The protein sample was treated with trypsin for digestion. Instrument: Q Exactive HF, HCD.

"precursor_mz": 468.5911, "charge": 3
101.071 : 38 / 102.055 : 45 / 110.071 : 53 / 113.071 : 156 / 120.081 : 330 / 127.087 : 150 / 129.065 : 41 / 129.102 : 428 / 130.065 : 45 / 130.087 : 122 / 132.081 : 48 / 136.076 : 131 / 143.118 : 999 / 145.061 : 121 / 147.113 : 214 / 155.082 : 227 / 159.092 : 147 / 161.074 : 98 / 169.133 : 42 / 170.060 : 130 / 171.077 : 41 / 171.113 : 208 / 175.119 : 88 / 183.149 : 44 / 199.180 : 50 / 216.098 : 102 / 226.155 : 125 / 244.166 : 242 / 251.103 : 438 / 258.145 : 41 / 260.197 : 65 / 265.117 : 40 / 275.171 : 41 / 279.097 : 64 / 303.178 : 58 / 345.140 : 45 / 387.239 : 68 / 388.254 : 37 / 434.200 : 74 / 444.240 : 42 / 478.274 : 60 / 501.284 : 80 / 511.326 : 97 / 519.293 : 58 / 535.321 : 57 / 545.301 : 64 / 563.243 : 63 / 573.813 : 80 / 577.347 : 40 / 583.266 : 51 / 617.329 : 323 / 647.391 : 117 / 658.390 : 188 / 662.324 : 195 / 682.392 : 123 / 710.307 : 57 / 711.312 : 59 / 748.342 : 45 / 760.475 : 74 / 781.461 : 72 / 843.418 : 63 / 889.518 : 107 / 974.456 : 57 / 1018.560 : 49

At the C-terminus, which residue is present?
The residue is lysine (K).

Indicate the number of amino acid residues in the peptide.
It contains 13 residues.

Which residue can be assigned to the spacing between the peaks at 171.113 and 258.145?
A difference of 87.032 is observed; it matches serine (S), residue mass 87.032.

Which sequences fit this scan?
GISGAEEIKQMLK, probability 99%

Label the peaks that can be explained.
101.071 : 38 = imm Q / 102.055 : 45 = imm E / 110.071 : 53 = unassigned / 113.071 : 156 = unassigned / 120.081 : 330 = unassigned / 127.087 : 150 = unassigned / 129.065 : 41 = unassigned / 129.102 : 428 = y1-H2O / 130.065 : 45 = unassigned / 130.087 : 122 = y1-NH3 / 132.081 : 48 = unassigned / 136.076 : 131 = unassigned / 143.118 : 999 = a2 / 145.061 : 121 = unassigned / 147.113 : 214 = y1 / 155.082 : 227 = unassigned / 159.092 : 147 = unassigned / 161.074 : 98 = unassigned / 169.133 : 42 = unassigned / 170.060 : 130 = unassigned / 171.077 : 41 = unassigned / 171.113 : 208 = b2 / 175.119 : 88 = unassigned / 183.149 : 44 = unassigned / 199.180 : 50 = unassigned / 216.098 : 102 = internal SGA / 226.155 : 125 = unassigned / 244.166 : 242 = unassigned / 251.103 : 438 = unassigned / 258.145 : 41 = b3 / 260.197 : 65 = y2 / 265.117 : 40 = unassigned / 275.171 : 41 = unassigned / 279.097 : 64 = unassigned / 303.178 : 58 = unassigned / 345.140 : 45 = internal SGAE / 387.239 : 68 = unassigned / 388.254 : 37 = unassigned / 434.200 : 74 = unassigned / 444.240 : 42 = unassigned / 478.274 : 60 = unassigned / 501.284 : 80 = y4-H2O / 511.326 : 97 = unassigned / 519.293 : 58 = y4 / 535.321 : 57 = unassigned / 545.301 : 64 = y9^2 / 563.243 : 63 = unassigned / 573.813 : 80 = y10^2 / 577.347 : 40 = unassigned / 583.266 : 51 = unassigned / 617.329 : 323 = y11^2 / 647.391 : 117 = y5 / 658.390 : 188 = unassigned / 662.324 : 195 = unassigned / 682.392 : 123 = unassigned / 710.307 : 57 = unassigned / 711.312 : 59 = unassigned / 748.342 : 45 = unassigned / 760.475 : 74 = y6 / 781.461 : 72 = unassigned / 843.418 : 63 = unassigned / 889.518 : 107 = y7 / 974.456 : 57 = unassigned / 1018.560 : 49 = y8

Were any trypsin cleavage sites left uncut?
Cleavage was missed after K9, for a total of 1.

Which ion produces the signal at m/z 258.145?
The annotation at m/z 258.145 is b3, which stands for the first 3 residues (GIS), charge 1+.